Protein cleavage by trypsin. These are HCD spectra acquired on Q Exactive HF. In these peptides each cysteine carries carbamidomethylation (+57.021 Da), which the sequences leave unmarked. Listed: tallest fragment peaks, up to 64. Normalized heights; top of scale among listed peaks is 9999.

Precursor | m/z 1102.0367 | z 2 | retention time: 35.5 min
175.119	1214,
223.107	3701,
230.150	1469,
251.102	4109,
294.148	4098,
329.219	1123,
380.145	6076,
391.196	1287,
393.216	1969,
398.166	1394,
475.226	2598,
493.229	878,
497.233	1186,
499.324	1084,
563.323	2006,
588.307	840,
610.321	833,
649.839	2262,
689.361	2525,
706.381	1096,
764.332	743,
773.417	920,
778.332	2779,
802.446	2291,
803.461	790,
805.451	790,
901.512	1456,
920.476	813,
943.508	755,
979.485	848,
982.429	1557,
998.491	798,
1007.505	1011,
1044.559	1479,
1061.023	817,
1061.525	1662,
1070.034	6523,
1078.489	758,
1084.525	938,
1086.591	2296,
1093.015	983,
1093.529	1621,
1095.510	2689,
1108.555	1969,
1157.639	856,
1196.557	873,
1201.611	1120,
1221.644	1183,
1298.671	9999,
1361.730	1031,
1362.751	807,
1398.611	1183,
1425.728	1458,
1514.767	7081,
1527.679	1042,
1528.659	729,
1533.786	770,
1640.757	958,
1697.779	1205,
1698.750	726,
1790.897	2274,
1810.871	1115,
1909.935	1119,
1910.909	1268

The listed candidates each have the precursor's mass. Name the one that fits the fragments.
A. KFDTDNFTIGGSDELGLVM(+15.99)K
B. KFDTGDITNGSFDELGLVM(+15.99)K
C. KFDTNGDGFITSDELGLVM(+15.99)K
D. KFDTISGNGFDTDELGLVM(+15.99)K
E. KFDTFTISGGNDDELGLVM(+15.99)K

Which one? C, KFDTNGDGFITSDELGLVM(+15.99)K. Matches among the b and y ions: 15 for A, 13 for B, 21 for C, 13 for D and 13 for E.

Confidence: 0.99
Peak labels:
230.150	y2-CH4SO
294.148	y2
329.219	y3-CH4SO
391.196	b3
393.216	y3
475.226	b4-NH3
499.324	y5-CH4SO
563.323	y5
764.332	b14^2+
778.332	b7
805.451	y7
920.476	y8
943.508	y9-CH4SO
982.429	b9
1007.505	y9
1044.559	y10-CH4SO
1070.034	precursor-CH4SO^2+
1078.489	b10-NH3
1093.015	precursor-H2O^2+
1093.529	precursor-NH3^2+
1095.510	b10
1108.555	y10
1157.639	y11-CH4SO
1196.557	b11
1221.644	y11
1361.730	y13-CH4SO
1398.611	b13
1425.728	y13
1527.679	b14
1533.786	y15-CH4SO
1640.757	b15
1697.779	b16
1810.871	b17
1909.935	b18